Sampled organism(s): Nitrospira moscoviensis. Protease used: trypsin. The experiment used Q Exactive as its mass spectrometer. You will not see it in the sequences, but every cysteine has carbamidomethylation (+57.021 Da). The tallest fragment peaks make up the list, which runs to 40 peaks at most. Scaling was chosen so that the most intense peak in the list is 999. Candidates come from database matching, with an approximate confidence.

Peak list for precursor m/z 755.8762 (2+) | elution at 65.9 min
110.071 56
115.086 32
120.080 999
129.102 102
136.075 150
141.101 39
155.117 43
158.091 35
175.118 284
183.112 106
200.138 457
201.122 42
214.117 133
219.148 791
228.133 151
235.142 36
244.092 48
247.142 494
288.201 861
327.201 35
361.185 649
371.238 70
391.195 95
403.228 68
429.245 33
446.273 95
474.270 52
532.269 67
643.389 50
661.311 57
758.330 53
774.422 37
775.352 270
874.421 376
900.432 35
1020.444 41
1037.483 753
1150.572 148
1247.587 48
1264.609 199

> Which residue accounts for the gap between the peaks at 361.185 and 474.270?
The gap is 113.085, which matches leucine or isoleucine (L/I), residue mass 113.084.

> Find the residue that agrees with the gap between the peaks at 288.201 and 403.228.
They sit 115.027 apart, and that matches aspartate (D) (residue mass 115.027).

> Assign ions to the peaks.
175.118  y1 +R
288.201  y2 +I
403.228  y3 +D
532.269  y4 +E
661.311  y5 +E
775.352  y6 +N
874.421  y7 +V
1037.483  y8 +Y
1150.572  y9 +I
1264.609  y10 +N
247.142  b2 +FV
361.185  b3 +N
474.270  b4 +I
158.091  y1-NH3
758.330  y6-NH3
1247.587  y10-NH3
219.148  a2
446.273  a4
200.138  internal-NI-CO
214.117  internal-VN
228.133  internal-NI
244.092  internal-NE
327.201  internal-VNI
391.195  internal-NIY
120.080  immonium F
136.075  immonium Y

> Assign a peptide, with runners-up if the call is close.
  FVNIYVNEEDIR [99%]

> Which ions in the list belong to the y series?
y1, y2, y3, y4, y5, y6, y7, y8, y9 and y10.